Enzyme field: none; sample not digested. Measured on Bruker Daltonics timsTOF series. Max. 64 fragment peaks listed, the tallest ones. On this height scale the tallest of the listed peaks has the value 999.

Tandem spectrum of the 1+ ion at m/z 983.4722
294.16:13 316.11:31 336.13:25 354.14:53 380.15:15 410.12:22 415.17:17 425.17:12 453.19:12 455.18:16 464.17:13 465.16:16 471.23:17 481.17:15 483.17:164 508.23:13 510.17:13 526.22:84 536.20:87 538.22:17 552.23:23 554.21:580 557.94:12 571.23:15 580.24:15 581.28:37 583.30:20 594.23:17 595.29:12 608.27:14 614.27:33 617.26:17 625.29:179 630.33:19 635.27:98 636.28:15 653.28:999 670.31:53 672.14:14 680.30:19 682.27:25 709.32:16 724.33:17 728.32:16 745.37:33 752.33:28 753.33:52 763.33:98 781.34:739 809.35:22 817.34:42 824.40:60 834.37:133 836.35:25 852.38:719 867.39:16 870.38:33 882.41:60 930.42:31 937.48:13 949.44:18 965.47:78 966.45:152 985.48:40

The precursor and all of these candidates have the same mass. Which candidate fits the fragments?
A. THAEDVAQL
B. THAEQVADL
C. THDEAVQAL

(C)
Ion types: b and y; matched: 6 for A, 3 for B and 9 for C.

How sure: 0.99
What each peak is: DEA internal (316.11) | b3 (354.14) | DEAV internal (415.17) | a4 (455.18) | b4-H2O (465.16) | b4 (483.17) | a5 (526.22) | b5-H2O (536.20) | b5 (554.21) | a6 (625.29) | y6 (630.33) | b6-H2O (635.27) | b6-H2O isotope (636.28) | b6 (653.28) | y7-NH3 (728.32) | y7 (745.37) | a7 (753.33) | b7-H2O (763.33) | b7 (781.34) | b8-H2O (834.37) | b8 (852.38) | y8 (882.41) | parent-H2O (965.47) | parent-NH3 (966.45)